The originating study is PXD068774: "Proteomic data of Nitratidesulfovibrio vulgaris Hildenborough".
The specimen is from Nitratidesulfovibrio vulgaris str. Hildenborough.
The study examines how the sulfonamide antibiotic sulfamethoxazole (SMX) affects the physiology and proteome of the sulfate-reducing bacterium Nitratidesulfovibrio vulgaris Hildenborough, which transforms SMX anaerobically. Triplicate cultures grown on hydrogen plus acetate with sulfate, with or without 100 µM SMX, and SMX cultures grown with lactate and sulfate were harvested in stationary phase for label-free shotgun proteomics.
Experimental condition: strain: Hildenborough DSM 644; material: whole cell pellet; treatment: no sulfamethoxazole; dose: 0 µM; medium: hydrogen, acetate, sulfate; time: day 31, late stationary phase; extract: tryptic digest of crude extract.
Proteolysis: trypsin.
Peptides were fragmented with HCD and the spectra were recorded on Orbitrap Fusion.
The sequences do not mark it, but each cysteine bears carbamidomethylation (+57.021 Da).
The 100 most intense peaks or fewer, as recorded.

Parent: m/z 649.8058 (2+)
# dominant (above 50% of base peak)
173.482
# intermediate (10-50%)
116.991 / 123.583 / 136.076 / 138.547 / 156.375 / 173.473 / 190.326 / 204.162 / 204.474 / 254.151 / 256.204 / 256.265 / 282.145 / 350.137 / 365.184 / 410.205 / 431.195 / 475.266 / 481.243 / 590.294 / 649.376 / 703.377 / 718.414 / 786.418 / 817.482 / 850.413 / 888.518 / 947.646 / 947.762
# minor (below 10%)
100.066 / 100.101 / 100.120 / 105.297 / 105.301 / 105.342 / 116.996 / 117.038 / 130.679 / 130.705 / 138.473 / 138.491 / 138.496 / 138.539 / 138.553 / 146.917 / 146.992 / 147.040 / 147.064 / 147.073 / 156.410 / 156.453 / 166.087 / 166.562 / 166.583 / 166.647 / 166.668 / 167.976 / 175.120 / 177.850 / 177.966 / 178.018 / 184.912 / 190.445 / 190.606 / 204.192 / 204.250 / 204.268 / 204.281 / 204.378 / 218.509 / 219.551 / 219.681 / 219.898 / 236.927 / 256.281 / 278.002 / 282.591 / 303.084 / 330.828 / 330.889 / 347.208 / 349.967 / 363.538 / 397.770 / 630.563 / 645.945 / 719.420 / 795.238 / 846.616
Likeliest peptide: EGYVM[Oxidation]LN[Deamidated]GATAR (98%)
PTMs: oxidation on M5 and deamidation on N7; Calculated monoisotopic mass: 1297.5973 Da; Error: -0.2 ppm; Share of listed intensity explained: 23%; Bonds covered: 7 of 11; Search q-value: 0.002; Protein: Menaquinone reductase, molybdopterin-binding-like subunit (qrcB, Q72E84); Species: Nitratidesulfovibrio vulgaris; Stretches of unproven order: E1-Y3, G8-A9, T10-A11
Peaks accounted for: 175.12 = y1, 347.21 = y3, 475.27 = y5, 590.29 = y6, 703.38 = y7, 850.41 = y8, 350.14 = b3, 786.42 = y8-CH4SO, 431.20 = b4-H2O, 136.08 = Imm-Y